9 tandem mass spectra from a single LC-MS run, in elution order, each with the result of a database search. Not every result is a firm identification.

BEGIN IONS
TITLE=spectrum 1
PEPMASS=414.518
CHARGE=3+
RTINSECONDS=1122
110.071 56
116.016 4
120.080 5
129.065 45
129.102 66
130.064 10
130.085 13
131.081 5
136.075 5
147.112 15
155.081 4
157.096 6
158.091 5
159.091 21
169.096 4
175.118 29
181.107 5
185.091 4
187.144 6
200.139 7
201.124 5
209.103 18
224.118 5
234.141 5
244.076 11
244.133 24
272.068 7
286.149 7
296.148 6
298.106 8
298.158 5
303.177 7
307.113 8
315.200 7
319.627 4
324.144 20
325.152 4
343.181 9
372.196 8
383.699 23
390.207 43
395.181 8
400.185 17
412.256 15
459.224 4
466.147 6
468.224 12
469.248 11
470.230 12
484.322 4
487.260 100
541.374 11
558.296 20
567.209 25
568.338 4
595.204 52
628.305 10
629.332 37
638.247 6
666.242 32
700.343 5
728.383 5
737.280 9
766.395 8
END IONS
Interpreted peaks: 175.118 y_1 +R; 303.177 y_2 +Q; 390.207 y_3 +S; 487.260 y_4 +P; 244.133 y_4(2+); 558.296 y_5 +A; 629.332 y_6 +A; 766.395 y_7 +H; 383.699 y_7(2+); 307.113 b_4(2+); 158.091 y_1-NH3; 286.149 y_2-NH3; 372.196 y_3-H2O; 469.248 y_4-H2O; 470.230 y_4-NH3; 468.224 y_8-NH3(2+); 272.068 b_2-H2O; 595.204 b_4-H2O; 298.106 b_4-H2O(2+); 666.242 b_5-H2O; 737.280 b_6-H2O; 157.096 int PS-CO; 169.096 int AP; 181.107 int HA-CO; 185.091 int PS; 209.103 int HA; 296.148 int WH-CO; 324.144 int WH; 395.181 int WHA; 110.071 H immonium; 159.091 W immonium
Proposed peptide: EC[+57.0215]WHAAPSQR (almost certain)
Modifications: carbamidomethylation on C2
Molecular formula: C52H76N18O16S
Residues the ladder does not order: E1-W3

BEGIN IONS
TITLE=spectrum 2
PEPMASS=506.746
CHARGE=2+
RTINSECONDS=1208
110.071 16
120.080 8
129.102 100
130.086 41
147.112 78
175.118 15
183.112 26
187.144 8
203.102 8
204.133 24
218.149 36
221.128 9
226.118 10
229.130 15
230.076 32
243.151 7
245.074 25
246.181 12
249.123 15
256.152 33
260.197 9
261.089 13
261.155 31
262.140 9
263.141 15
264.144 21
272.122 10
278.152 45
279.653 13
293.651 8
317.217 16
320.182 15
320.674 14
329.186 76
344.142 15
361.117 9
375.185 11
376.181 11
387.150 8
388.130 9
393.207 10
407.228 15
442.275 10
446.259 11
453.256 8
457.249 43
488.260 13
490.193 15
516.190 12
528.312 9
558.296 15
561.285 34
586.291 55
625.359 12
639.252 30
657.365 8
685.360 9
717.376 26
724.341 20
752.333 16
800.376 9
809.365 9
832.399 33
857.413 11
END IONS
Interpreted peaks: 147.112 y_1 +K; 204.133 y_2 +G; 261.155 y_3 +G; 528.312 y_6 +PGL; 625.359 y_7 +P; 388.130 b_4; 639.252 b_7 +PPG; 752.333 b_8 +L; 809.365 b_9 +G; 129.102 y_1-H2O; 130.086 y_1-NH3; 724.341 a_8
Proposed peptide: M[+15.9949]NS[-18.0106]GPPGLGGK (highly likely)
Modifications: oxidation on M1 and dehydration on S3
Molecular formula: C42H69N13O14S
Residues the ladder does not order: M1-G4, P6-G7

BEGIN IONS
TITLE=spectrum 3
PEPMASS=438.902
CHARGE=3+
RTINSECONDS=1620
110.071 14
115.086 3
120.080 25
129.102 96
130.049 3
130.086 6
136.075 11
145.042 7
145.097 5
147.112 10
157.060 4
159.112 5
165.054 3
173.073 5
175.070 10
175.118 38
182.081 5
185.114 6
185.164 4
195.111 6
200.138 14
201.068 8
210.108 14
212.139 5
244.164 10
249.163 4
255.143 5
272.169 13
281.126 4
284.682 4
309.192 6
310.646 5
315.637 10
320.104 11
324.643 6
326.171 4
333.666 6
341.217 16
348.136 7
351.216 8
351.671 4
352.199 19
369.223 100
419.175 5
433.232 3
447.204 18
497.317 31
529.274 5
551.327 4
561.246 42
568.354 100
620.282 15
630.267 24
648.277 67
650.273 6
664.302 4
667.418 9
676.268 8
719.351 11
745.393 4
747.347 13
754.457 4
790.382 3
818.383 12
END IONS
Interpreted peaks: none
Proposed peptide: not identified

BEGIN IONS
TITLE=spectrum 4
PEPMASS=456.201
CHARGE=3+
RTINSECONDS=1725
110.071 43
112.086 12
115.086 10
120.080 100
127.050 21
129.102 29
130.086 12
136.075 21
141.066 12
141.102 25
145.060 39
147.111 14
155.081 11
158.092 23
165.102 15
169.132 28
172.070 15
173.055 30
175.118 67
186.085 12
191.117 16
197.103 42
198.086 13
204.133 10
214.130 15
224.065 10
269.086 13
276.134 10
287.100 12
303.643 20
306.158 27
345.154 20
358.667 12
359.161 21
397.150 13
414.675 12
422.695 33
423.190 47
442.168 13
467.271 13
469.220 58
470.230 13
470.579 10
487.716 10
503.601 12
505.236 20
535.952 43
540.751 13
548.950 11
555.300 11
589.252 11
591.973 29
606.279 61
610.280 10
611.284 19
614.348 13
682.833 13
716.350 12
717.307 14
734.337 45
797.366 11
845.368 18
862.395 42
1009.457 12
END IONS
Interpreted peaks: 175.118 y_1 +R; 306.158 y_2 +M; 469.220 y_3 +Y; 606.279 y_4 +H; 303.643 y_4(2+); 734.337 y_5 +Q; 862.395 y_6 +Q; 1009.457 y_7 +F; 505.236 y_7(2+); 540.751 y_8(2+) +A; 173.055 b_2 +N[+0.9840]G; 287.100 b_3 +N; 158.092 y_1-NH3; 589.252 y_4-NH3; 717.307 y_5-NH3; 359.161 y_5-NH3(2+); 845.368 y_6-NH3; 423.190 y_6-NH3(2+); 269.086 b_3-H2O; 145.060 a_2; 172.070 int GN; 186.085 int NA; 276.134 int FQ; 110.071 H immonium; 112.086 R-NH3 immonium; 120.080 F immonium; 136.075 Y immonium
Proposed peptide: N[+0.9840]GNAFQQHYMR (more likely than not) / NGN[+0.9840]AFQQHYMR (less likely)

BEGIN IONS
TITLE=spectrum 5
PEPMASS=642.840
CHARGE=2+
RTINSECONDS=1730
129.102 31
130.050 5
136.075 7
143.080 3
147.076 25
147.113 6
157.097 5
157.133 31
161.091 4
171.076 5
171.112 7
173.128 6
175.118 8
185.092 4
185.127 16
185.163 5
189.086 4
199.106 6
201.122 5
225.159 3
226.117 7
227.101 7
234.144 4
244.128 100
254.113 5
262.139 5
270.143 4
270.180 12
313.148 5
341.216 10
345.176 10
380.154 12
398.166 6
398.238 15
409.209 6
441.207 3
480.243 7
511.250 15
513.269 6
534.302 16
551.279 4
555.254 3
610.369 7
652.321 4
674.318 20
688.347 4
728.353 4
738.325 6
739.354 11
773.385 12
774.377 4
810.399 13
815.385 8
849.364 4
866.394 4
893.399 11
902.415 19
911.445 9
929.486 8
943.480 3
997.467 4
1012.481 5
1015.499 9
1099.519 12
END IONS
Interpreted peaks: 147.113 y_1 +K; 341.216 y_3 +PP; 398.238 y_4 +G; 513.269 y_5 +N[+0.9840]; 728.353 y_7 +SQ; 815.385 y_8 +S; 902.415 y_9 +S; 1015.499 y_10 +L; 171.112 b_2 +LG; 270.180 b_3 +V; 129.102 y_1-H2O
Proposed peptide: LGVLSSSQN[+0.9840]GPPK (almost certain)
Modifications: deamidation on N9
Molecular formula: C55H93N15O20
Residues the ladder does not order: L1-G2, S7-Q8

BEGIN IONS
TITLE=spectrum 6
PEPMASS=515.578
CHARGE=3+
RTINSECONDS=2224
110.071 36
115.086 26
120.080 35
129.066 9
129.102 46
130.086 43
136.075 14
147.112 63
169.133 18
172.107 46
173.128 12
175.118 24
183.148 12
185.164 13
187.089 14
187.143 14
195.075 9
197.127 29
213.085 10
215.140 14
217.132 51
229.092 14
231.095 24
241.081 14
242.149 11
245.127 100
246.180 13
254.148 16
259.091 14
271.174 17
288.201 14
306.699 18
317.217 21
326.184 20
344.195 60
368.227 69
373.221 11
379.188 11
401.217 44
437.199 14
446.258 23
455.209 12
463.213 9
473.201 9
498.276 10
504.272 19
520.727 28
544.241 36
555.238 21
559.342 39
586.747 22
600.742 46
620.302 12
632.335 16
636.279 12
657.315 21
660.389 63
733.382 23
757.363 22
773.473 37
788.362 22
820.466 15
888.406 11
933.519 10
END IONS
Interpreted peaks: 147.112 y_1 +K; 246.180 y_2 +V; 173.128 y_3(2+) +V; 620.302 y_5 +DC[+57.0215]; 757.363 y_6 +H; 379.188 y_6(2+); 888.406 y_7 +M; 473.201 b_4; 544.241 b_5 +A; 788.362 b_7 +IM; 463.213 b_8(2+) +H; 520.727 b_9(2+) +D; 600.742 b_10(2+) +C[+57.0215]; 129.102 y_1-H2O; 130.086 y_1-NH3; 197.127 b_2-CH4SO; 110.071 H immonium
Proposed peptide: M[+15.9949]LT[-18.0106]EAIMHDC[+57.0215]VVK (about even) / M[+15.9949]LTE[-18.0106]AIMHDC[+57.0215]VVK (less likely) / MLT[-18.0106]EAIM[+15.9949]HDC[+57.0215]VVK (less likely)

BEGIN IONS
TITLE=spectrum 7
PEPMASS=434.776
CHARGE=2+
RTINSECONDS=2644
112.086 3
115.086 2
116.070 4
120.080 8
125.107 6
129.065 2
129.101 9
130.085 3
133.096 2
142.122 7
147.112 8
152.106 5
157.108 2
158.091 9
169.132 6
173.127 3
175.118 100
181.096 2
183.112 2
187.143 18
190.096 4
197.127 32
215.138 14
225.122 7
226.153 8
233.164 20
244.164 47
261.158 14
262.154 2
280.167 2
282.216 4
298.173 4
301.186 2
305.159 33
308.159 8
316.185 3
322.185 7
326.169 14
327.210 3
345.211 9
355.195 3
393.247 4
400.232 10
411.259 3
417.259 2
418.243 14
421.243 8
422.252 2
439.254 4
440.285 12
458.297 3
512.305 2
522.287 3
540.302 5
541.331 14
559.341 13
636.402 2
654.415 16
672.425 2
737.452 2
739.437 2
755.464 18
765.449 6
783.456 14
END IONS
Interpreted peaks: 147.112 y_1 +K; 244.164 y_2 +P; 345.211 y_3 +T; 458.297 y_4 +L; 755.464 y_7 +SPL; 298.173 b_3 +ISP; 411.259 b_4 +L; 129.101 y_1-H2O; 130.085 y_1-NH3; 226.153 y_2-H2O; 440.285 y_4-H2O; 737.452 y_7-H2O; 183.112 b_2-H2O; 280.167 b_3-H2O; 393.247 b_4-H2O; 173.127 a_2
Proposed peptide: ISPLLTPK (almost certain)
Modifications: none
Molecular formula: C41H73N9O11
Residues the ladder does not order: S2-P3

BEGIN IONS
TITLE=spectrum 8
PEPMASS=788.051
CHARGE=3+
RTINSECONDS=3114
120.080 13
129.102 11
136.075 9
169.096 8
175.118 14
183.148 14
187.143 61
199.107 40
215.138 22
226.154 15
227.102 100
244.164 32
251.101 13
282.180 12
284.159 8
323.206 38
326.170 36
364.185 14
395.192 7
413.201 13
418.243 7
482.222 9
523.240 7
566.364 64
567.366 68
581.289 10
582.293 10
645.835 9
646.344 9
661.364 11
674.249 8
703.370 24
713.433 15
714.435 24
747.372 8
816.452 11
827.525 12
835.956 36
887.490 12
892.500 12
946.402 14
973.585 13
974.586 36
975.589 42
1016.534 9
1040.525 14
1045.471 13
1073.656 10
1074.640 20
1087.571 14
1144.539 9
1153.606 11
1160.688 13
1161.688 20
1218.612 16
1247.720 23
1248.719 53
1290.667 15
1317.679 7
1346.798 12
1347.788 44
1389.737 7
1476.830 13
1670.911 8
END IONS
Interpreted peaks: 175.118 y_1 +R; 418.243 y_3 +KD; 646.344 y_5 +ID; 703.370 y_6 +G; 816.452 y_7 +I; 887.490 y_8 +A; 1016.534 y_9 +E; 1087.571 y_10 +A; 1218.612 y_11 +M; 1317.679 y_12 +V; 946.402 b_9; 1045.471 b_10 +V; 1144.539 b_11 +V; 183.148 a_2; 120.080 F immonium
Proposed peptide: PLGEGC[+57.0215]FGQVVMAEAIGIDKDR (highly likely)
Modifications: carbamidomethylation on C6
Molecular formula: C101H164N28O33S2
Residues the ladder does not order: P1-Q9, I18-D19, K20-D21

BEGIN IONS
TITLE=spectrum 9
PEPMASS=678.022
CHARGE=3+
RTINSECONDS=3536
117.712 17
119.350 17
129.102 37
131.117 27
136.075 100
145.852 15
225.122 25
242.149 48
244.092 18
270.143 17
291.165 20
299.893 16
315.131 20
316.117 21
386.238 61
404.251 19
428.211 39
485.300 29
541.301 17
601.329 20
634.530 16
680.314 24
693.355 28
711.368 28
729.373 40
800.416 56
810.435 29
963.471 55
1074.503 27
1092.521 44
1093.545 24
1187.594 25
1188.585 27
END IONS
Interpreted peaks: none
Proposed peptide: not identified

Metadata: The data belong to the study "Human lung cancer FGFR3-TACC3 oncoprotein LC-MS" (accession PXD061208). The sample was prepared from Homo sapiens. The study looks for interaction partners that may mediate oncogenesis driven by the FGFR3-TACC3 fusion in lung cancer. FLAG immunoprecipitates from A549 cells expressing FGFR3 or one of two FGFR3-TACC3 fusion variants (FTS, FTL) were analysed by label-free quantitative proteomics. Sample details: strain: A549; material: cell lysate immunoprecipitate; genotype: FGFR3 overexpression; extract: anti-FLAG immunoprecipitation. Digestion was done with trypsin. The instrument was Orbitrap Exploris 480, and the fragmentation method was HCD.